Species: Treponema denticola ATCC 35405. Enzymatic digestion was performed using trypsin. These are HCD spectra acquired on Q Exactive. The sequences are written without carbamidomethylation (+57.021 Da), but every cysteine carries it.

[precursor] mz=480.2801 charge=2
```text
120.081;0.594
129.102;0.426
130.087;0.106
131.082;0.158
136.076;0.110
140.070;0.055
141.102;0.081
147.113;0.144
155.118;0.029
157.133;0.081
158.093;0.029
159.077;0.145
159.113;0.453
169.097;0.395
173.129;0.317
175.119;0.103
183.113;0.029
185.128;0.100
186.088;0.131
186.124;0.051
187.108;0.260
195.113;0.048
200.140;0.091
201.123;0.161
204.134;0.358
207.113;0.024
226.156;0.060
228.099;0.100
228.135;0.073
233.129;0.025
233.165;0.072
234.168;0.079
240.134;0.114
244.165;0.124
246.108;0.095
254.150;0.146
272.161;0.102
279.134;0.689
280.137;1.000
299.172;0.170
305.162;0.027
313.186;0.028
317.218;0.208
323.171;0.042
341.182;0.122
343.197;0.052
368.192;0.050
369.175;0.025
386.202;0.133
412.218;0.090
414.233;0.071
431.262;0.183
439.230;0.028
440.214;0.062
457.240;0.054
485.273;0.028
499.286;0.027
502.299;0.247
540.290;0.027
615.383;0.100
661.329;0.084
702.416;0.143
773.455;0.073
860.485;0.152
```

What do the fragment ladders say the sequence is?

Precursor record: m/z 480.2801 | charge 2+ | neutral mass 958.546 Da.

In the y series, reading runs from the C-terminus and begins at water plus a proton (19.018):
y1 147.113: +128.095 = K
y2 204.134: +57.021 = G
y3 317.218: +113.084 = L/I
y4 431.262: +114.044 = N
y5 502.299: +71.037 = A
y6 615.383: +113.084 = L/I
y7 702.416: +87.033 = S
y8 773.455: +71.039 = A
y9 860.485: +87.030 = S
Remaining mass between the last y ion and MH+: 99.07 = V

Answer: the peptide is VSASLANIGK, with calculated mass 958.545 Da. Telling L from I takes more than these masses.

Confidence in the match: firm
Labelled peaks: 147.11 is y1 | 204.13 is y2 | 317.22 is y3 | 431.26 is y4 | 502.30 is y5 | 615.38 is y6 | 702.42 is y7 | 773.46 is y8 | 860.49 is y9 | 187.11 is b2 | 129.10 is y1-H2O | 130.09 is y1-NH3 | 186.12 is y2-H2O | 414.23 is y4-NH3 | 485.27 is y5-NH3 | 343.20 is y7-NH3²⁺ | 169.10 is b2-H2O | 240.13 is b3-H2O | 159.11 is a2 | 228.10 is int. SAS-H2O | 246.11 is int. SAS | 254.15 is int. ASL-H2O | 272.16 is int. ASL | 299.17 is int. LAN | 386.20 is int. SLAN